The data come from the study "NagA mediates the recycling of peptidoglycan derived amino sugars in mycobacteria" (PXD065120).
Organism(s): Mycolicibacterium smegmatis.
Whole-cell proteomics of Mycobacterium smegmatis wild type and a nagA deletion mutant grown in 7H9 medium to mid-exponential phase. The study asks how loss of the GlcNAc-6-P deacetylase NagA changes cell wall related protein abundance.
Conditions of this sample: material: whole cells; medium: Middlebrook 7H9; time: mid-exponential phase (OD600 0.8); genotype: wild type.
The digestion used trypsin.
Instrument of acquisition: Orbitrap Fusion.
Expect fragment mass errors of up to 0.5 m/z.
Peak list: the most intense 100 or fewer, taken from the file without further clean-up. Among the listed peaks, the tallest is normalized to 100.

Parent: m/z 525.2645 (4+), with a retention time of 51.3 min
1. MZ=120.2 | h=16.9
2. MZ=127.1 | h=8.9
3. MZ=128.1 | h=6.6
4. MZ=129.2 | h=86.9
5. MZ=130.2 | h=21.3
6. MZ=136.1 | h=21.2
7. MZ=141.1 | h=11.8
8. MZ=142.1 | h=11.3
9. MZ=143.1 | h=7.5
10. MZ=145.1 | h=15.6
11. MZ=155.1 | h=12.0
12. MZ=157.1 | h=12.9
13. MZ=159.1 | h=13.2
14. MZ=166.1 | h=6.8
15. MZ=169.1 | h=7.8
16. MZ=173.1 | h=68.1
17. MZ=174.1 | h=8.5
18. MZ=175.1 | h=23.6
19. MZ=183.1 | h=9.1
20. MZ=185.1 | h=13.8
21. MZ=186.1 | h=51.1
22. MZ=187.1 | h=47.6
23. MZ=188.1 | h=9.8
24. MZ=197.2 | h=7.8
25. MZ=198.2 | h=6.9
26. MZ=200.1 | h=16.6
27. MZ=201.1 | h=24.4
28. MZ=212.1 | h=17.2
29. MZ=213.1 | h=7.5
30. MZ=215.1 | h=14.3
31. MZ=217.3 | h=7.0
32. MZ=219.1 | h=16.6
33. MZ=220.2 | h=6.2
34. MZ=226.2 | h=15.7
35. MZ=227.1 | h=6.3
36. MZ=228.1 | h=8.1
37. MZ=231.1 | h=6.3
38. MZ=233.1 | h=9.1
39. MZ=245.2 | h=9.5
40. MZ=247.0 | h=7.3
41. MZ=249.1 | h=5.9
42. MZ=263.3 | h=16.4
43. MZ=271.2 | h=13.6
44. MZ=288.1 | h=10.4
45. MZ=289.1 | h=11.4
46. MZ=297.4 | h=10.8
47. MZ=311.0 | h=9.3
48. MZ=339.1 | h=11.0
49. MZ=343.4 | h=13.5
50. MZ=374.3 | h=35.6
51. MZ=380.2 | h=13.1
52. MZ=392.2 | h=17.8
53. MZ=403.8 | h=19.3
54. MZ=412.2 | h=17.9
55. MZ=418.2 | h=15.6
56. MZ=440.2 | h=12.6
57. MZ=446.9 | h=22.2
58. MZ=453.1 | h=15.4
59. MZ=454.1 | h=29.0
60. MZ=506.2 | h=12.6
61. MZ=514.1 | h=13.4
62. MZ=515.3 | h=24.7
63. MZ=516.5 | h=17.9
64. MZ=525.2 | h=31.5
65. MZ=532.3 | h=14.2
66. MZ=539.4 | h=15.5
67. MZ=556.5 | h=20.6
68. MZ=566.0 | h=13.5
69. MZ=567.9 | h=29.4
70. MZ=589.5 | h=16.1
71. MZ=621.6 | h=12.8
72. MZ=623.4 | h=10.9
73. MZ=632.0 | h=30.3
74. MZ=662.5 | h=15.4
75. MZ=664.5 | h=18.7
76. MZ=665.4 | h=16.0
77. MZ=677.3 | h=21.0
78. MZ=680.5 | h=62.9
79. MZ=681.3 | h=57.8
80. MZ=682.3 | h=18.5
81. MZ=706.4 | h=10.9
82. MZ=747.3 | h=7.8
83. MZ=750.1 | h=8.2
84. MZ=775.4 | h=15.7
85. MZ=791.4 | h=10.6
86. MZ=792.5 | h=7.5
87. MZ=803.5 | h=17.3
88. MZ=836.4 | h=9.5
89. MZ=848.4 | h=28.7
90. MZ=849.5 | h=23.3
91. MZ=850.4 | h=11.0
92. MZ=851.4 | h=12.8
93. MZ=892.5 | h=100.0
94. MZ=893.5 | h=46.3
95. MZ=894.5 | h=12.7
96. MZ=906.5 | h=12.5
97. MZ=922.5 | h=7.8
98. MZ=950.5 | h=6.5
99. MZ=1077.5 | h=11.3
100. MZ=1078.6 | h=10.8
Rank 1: ATGREPYFVGKPNPMMFR
Assignment confidence: secure, 98%
Alternative assignments: -
PTMs: none
Theoretical neutral mass: 2097.0288 Da
Precursor mass error: +0.0 ppm
Explained intensity: 28%
Fragment assignments: immonium F (120.2); immonium Y (136.1); a2 (145.1); b2-H2O (155.1); b2 (173.1); y1 (175.1); b3-H2O (212.1); y3 (453.1); b5 (515.3); y9^2+ (539.4); y11^2+ (662.5); y5 (681.3); y5 isotope (682.3); a7 (747.3); b7 (775.4); y7 (892.5); y7 isotope (893.5); b8 (922.5); y9 (1077.5)